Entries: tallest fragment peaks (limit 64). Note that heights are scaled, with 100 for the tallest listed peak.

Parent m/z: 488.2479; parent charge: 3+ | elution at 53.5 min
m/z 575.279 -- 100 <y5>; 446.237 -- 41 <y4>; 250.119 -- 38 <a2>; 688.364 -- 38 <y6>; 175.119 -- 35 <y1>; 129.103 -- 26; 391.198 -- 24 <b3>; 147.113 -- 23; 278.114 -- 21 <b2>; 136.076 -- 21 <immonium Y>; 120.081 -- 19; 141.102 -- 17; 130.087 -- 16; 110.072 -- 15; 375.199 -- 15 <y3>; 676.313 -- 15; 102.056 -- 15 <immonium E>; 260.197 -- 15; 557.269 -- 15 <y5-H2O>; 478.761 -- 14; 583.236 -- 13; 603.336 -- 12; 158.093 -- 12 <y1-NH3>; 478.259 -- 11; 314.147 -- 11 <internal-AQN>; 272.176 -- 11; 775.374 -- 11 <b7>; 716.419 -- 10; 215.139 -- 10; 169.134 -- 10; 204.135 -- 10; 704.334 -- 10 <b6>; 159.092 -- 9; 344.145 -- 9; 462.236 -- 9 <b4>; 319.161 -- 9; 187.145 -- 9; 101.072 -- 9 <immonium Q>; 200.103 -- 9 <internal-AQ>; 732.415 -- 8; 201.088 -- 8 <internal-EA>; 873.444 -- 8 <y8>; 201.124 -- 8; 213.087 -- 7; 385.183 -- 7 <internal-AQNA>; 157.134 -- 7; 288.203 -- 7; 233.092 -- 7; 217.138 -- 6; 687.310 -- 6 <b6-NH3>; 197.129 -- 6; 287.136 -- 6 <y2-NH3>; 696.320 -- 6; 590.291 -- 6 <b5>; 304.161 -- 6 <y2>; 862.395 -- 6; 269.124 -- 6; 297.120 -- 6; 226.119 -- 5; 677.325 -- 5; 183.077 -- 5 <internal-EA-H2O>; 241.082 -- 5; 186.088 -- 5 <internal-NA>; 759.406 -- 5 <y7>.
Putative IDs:
1) NYIAQNAIEAAER - 99%
Modifications: none; Molecular formula: C62H99N19O22; Matched intensity: 57%; Source protein: Protein adenylyltransferase SelO, mitochondrial (SELENOO, Q9BVL4); Protein positions: 598-610; Organism: Homo sapiens; Precursor neutral mass: 1461.722 Da; Order not shown by the fragments: N1-Y2

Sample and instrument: Origin (species): Homo sapiens. Sample details: material: bladder tissue; method: LC-MS/MS, Q Exactive HF. Digestion was done with trypsin. Which fragmentation method? HCD.